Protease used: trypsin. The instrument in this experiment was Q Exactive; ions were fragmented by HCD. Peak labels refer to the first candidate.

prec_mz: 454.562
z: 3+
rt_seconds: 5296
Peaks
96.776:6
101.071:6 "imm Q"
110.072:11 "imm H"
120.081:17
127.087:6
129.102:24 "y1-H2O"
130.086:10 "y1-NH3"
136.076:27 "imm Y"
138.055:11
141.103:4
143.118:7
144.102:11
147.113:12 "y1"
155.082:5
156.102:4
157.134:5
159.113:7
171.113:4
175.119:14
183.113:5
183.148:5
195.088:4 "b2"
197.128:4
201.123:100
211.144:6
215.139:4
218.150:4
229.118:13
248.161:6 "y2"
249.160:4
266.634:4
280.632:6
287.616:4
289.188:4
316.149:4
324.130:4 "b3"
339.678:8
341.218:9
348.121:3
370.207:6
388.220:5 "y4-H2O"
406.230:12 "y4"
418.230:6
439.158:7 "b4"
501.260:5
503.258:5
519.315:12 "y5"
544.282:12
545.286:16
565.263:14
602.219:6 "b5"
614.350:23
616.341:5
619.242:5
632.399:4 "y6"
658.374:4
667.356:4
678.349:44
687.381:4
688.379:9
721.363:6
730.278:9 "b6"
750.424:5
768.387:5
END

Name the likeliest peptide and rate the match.
GHEDYQILGTTK
Est. probability: 0.99

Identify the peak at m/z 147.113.
The ion at m/z 147.113 is y1, corresponding to the last residue (K), charge 1+.